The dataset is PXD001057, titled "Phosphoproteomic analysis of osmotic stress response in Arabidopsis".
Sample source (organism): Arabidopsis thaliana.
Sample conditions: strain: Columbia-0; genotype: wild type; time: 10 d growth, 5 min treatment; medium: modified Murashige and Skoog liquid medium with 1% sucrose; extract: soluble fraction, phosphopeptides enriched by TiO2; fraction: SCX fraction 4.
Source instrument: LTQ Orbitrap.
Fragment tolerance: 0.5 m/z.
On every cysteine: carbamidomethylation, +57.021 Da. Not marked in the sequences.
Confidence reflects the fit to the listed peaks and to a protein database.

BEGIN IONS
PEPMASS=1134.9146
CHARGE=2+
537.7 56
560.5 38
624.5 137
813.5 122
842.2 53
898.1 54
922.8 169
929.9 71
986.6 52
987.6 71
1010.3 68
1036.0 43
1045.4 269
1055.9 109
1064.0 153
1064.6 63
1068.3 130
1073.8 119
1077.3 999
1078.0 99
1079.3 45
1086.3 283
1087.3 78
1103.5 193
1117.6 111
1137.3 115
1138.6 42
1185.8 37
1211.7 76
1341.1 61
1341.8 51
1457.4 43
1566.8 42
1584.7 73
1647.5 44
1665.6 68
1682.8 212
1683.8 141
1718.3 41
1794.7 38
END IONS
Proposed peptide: not identified
Neutral mass: 2267.815 Da